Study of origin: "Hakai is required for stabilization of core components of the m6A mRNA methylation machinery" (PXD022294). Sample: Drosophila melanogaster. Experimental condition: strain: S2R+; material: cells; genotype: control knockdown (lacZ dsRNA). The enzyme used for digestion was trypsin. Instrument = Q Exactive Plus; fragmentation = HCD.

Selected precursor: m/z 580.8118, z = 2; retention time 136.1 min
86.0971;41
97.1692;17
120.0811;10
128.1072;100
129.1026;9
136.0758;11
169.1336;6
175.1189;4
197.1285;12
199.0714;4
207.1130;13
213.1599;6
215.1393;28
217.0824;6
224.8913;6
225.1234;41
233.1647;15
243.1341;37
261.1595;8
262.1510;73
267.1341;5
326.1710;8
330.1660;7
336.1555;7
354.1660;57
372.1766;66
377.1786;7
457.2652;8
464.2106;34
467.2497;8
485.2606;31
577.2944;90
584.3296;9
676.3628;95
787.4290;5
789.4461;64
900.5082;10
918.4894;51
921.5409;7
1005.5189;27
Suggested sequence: [Acetyl]-LSELVLSDSR - fairly high, 85%
PTMs: acetylation on the N-terminus | Backbone bonds with an ion: 9 of 9 | Protein match: Vinculin (Vinc, O46037) | Protein's organism: Drosophila melanogaster | Neutral mass: 1159.609 Da
Explained peaks:
| m/z | ion |
|---|---|
| 175.12 | y1 |
| 262.15 | y2 |
| 377.18 | y3 |
| 464.21 | y4 |
| 577.29 | y5 |
| 676.36 | y6 |
| 789.45 | y7 |
| 918.49 | y8 |
| 1005.52 | y9 |
| 243.13 | b2 |
| 372.18 | b3 |
| 485.26 | b4 |
| 584.33 | b5 |
| 225.12 | b2-18 |
| 354.17 | b3-18 |
| 467.25 | b4-18 |
| 128.11 | a1 |
| 215.14 | a2 |
| 457.27 | a4 |
| 199.07 | int(SE-18) |
| 213.16 | int(LV) |
| 217.08 | int(SE) |
| 330.17 | int(SEL) |
| 86.10 | imm L/I |